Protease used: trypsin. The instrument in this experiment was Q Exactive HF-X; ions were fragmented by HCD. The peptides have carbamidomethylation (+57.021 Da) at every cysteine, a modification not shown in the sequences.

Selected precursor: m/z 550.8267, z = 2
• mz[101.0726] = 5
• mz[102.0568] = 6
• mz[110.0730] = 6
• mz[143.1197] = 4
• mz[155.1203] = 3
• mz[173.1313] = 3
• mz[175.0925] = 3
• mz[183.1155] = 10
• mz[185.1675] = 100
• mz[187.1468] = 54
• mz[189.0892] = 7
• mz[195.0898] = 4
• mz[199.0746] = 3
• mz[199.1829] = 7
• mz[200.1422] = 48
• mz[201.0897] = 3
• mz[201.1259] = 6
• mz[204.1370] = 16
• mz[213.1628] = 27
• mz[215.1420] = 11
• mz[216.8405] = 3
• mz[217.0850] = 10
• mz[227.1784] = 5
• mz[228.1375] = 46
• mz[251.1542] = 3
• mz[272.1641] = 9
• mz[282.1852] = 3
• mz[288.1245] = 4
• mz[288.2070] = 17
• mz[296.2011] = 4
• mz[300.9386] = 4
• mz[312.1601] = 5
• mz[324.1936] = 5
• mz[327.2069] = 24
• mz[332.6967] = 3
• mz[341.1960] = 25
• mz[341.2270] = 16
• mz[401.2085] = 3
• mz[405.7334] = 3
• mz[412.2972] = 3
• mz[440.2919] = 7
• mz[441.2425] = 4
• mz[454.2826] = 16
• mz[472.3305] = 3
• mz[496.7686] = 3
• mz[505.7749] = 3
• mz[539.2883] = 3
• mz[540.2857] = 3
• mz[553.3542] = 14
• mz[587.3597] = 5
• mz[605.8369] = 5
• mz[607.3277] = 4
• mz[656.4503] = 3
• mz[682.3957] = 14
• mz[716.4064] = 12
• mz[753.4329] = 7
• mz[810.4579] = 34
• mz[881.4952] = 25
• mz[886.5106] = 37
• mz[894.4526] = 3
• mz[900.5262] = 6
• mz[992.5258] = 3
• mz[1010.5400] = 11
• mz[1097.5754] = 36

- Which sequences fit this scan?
  TIGIELADLR
Confidence in the match: confident

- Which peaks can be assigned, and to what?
  a2 at 187.15 | y8 at 886.51 | y2 at 288.21 | y6 at 716.41 | b2 at 215.14 | b3 at 272.16 | imm(E) at 102.06 | y5 at 587.36
Looks chimeric with: VINLLSEAGAEVIHGK, 3+, precursor 550.65. Ions: y2 at 204.14 | b2 at 213.16 | b3 at 327.21 | y3 at 341.20 | b4 at 440.29 | y4 at 454.28 | y5 at 553.35 | y6 at 682.40 | y7 at 753.43 | y8 at 810.46 | y9 at 881.50 | y10 at 1010.54 | y11 at 1097.58